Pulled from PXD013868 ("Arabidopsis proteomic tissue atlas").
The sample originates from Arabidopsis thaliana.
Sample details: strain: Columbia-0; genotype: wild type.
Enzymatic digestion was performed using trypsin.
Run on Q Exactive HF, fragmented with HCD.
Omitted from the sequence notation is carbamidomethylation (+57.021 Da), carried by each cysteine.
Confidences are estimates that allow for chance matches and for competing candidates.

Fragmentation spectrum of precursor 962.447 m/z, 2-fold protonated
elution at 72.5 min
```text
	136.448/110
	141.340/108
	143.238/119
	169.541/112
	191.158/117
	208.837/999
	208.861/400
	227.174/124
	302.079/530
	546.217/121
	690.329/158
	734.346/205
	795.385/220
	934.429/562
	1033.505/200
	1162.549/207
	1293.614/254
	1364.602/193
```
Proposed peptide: ILADM(+15.99)AMEVEAGGGGVEMK - probable / ILADMAM(+15.99)EVEAGGGGVEMK - outside chance
The doubt is over which residue is modified.
Calculated monoisotopic mass: 1922.8788 Da
Explained intensity: 31%
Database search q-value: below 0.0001
Measured neutral mass: 1922.879 Da
Assignments (best match): {"734.35": "y8", "934.43": "y10", "1033.51": "y11", "1162.55": "y12", "1364.60": "y14", "227.17": "b2"}